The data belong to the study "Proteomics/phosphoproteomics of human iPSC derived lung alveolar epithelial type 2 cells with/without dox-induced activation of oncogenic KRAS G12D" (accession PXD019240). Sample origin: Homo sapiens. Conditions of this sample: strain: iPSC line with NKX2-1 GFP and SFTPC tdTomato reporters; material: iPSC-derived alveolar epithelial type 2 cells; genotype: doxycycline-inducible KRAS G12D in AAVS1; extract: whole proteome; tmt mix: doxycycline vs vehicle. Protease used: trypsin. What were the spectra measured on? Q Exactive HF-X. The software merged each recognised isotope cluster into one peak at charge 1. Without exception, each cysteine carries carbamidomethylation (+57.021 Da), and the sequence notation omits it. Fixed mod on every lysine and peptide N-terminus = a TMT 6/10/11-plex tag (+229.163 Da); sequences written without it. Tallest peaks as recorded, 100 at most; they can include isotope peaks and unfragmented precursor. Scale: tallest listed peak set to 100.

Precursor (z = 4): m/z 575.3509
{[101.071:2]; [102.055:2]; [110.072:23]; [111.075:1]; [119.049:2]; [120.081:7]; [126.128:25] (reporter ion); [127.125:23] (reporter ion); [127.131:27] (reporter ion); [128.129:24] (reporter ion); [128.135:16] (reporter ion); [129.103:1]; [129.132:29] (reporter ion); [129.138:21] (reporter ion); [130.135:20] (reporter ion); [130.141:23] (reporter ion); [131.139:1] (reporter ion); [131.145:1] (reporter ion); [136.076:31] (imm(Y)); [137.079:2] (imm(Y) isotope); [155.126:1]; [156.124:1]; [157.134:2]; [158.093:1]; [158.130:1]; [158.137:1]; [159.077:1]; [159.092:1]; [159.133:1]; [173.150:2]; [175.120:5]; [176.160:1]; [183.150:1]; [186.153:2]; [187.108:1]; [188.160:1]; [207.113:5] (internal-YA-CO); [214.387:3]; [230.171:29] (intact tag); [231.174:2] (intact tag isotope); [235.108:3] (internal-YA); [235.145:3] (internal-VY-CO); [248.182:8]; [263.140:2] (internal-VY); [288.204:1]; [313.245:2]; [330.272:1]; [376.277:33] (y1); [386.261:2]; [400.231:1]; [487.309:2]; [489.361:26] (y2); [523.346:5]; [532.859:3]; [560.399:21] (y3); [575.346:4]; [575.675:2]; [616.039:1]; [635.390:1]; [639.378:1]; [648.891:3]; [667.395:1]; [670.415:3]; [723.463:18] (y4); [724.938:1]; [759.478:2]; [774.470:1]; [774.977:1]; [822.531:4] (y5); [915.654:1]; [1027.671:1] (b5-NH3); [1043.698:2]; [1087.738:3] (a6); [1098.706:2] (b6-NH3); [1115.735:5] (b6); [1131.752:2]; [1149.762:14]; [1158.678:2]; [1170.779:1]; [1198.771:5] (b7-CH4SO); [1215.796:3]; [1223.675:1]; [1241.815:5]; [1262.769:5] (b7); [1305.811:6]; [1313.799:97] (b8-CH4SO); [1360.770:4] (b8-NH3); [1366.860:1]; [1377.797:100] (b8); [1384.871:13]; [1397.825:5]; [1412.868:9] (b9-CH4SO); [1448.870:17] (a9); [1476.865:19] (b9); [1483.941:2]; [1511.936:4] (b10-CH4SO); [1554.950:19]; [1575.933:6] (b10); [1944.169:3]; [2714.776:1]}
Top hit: RKTVTAM(ox)DVVYALK (near certain, 99%)
Modifications: oxidation on M7
Monoisotopic mass: 2297.3750 Da
Precursor mass error: -0.2 ppm
Explained intensity: 78%
Bond coverage: 8 of 13
Organism: Homo sapiens
Precursor neutral mass: 2297.374 Da